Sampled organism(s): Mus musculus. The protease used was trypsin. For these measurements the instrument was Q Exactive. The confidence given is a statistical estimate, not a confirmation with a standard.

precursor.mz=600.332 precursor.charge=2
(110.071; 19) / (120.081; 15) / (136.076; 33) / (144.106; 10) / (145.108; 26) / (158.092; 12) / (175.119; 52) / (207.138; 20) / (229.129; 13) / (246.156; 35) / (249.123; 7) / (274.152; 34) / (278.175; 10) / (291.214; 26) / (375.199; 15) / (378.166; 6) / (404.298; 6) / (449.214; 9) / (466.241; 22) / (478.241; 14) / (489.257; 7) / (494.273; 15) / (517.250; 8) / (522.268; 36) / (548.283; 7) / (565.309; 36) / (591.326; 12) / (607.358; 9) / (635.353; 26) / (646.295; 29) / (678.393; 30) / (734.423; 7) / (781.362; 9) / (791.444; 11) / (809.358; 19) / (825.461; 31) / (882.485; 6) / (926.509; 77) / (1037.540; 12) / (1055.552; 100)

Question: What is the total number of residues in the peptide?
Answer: It contains 9 residues.

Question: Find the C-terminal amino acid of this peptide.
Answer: Arginine [R].

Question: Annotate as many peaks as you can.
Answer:
* 175.119 = y1 +R
* 246.156 = y2 +A
* 466.241 = y4 +GY
* 565.309 = y5 +V
* 678.393 = y6 +I
* 825.461 = y7 +F
* 926.509 = y8 +T
* 274.152 = b1 +(+144.10)-E
* 375.199 = b2 +T
* 522.268 = b3 +F
* 635.353 = b4 +I
* 734.423 = b5 +V
* 791.444 = b6 +G
* 158.092 = y1-17
* 229.129 = y2-17
* 449.214 = y4-17
* 548.283 = y5-17
* 494.273 = a3
* 607.358 = a4
* 591.326 = prec-18^2
* 249.123 = internal TF
* 120.081 = imm. F
* 136.076 = imm. Y
* 145.108 = cleaved tag

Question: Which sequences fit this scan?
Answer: (+144.10)-ETFIVGYAR (99%)

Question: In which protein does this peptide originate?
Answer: Glucose-6-phosphate 1-dehydrogenase 2 (G6pd2, P97324), residues 64 to 72.

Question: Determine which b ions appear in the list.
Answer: b1, b2, b3, b4, b5 and b6.

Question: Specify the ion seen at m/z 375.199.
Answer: The signal at m/z 375.199 corresponds to b2, namely the first 2 residues (ET), charge 1+.